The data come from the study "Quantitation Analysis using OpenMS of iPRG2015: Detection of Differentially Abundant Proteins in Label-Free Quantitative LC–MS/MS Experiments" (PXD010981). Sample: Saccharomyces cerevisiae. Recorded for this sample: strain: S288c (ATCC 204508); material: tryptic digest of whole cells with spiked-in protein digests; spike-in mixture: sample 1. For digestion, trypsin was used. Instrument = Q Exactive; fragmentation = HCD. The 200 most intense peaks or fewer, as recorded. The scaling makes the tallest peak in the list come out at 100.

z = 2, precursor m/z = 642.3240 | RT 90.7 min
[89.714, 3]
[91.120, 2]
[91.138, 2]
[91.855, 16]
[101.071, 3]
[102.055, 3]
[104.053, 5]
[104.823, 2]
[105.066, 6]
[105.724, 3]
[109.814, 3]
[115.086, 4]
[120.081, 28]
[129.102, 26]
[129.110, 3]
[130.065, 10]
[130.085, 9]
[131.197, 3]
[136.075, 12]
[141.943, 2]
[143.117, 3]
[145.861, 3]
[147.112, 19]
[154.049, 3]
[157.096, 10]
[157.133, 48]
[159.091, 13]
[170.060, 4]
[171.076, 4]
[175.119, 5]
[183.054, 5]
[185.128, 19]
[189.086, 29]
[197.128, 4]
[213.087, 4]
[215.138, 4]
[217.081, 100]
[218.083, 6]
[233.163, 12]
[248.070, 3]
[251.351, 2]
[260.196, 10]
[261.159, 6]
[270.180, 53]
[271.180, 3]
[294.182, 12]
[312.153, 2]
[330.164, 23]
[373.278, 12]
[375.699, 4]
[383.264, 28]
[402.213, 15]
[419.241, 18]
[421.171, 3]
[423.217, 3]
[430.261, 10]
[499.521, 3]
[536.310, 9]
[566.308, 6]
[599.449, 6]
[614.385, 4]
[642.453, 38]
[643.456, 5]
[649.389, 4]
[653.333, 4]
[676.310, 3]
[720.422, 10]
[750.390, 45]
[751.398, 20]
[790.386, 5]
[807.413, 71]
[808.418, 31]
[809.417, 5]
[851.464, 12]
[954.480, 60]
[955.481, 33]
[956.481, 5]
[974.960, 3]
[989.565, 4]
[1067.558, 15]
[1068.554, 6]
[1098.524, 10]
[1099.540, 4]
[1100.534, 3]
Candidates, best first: {"SEIFGPSFPFR": "high, 99%"}
Modified residues: none; Molecular formula: C62H86N14O16; Monoisotopic mass: 1282.6346 Da; Protein: Protein WHI4 (WHI4, Q07655); Protein positions: 168-178; Protein's organism: Saccharomyces cerevisiae; Residues whose order the peaks leave open: S1-E2, P9-F10
Identified fragments:
- 102.055: Imm-E
- 120.081: Imm-F
- 175.119: y1
- 189.086: a2
- 217.081: b2
- 218.083: b2 isotope
- 233.163: internal-IF-CO
- 261.159: internal-IF
- 312.153: b3-H2O
- 330.164: b3
- 375.699: y6++
- 402.213: y3-NH3
- 419.241: y3
- 566.308: y4
- 653.333: y5
- 750.390: y6
- 751.398: y6 isotope
- 790.386: y7-NH3
- 807.413: y7
- 808.418: y7 isotope
- 809.417: y7 2nd isotope
- 954.480: y8
- 955.481: y8 isotope
- 956.481: y8 2nd isotope
- 1067.558: y9
- 1068.554: y9 isotope